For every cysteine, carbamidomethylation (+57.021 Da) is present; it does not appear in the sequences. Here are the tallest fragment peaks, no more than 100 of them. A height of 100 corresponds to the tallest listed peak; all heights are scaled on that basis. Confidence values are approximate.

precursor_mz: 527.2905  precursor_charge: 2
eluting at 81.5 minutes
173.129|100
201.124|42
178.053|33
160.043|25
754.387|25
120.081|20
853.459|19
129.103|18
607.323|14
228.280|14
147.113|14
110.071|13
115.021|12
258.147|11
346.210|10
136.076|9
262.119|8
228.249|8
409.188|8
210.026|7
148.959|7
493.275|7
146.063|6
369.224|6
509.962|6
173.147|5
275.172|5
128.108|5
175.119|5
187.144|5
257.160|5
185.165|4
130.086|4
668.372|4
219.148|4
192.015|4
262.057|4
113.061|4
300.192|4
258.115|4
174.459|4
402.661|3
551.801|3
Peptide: SLVFNFAQK
Posterior probability: 99%
Other contenders: -
Calculated monoisotopic mass: 1052.5655 Da | Share of listed intensity explained: 60% | Cleavages seen: 7 of 8 | Observed mass: 1052.566 Da
Annotation:
147.113,y1
275.172,y2
346.210,y3
493.275,y4
607.323,y5
754.387,y6
853.459,y7
201.124,b2
300.192,b3
129.103,y1-H2O
130.086,y1-NH3
257.160,y2-H2O
258.147,y2-NH3
173.129,a2
262.119,int FN
409.188,int FNF
120.081,imm(F)

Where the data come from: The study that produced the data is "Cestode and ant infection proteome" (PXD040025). Sample from Temnothorax nylanderi. The study asks how the cestode Anomotaenia brevis changes its ant intermediate host Temnothorax nylanderi, which lives longer and changes behaviour and colour when infected. Haemolymph proteomes of infected ants and uninfected ants were compared to find parasite-secreted proteins and shifts in host proteins. Proteolysis: trypsin. Instrument and fragmentation method: Q Exactive HF, HCD.